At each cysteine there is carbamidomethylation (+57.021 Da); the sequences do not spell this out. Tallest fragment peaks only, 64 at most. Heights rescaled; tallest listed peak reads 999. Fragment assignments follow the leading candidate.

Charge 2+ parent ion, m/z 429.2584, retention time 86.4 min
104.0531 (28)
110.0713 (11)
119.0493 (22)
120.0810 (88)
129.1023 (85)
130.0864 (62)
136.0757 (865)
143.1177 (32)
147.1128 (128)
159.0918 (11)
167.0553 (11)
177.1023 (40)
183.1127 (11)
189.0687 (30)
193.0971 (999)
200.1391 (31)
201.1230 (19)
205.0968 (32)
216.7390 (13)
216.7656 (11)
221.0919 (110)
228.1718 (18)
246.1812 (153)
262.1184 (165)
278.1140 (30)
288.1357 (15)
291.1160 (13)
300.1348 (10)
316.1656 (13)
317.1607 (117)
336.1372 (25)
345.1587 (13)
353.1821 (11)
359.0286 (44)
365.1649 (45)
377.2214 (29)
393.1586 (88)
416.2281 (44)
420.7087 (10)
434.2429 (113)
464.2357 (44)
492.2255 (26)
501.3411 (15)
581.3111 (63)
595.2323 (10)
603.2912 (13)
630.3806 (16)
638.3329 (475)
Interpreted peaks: 147.1128: y1 +K, 501.3411: y4 +LQL, 630.3806: y5 +E, 129.1023: y1-H2O, 130.0864: y1-NH3, 200.1391: a2
Peptide: NLELQLK
How sure: fairly high
Other possibilities: none
Molecular formula: C38H68N10O12 | Error: +0.5 ppm | Share of listed intensity explained: 8% | Bonds covered: 3 of 6 | Taxon: Homo sapiens | Order taken from the database: N1-L2, L4-L6
Probably co-isolated: GYGFGMVK (2+), giving 221.0919: b2, 246.1812: y2, 278.1140: b3, 377.2214: y3, 434.2429: y4, 581.3111: y5, 638.3329: y6

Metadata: Species sampled: Homo sapiens. Sample conditions: material: brain tissue; clinical group: idiopathic Parkinson's disease. The digestion used trypsin. Note that the data were acquired on Q Exactive HF with HCD fragmentation.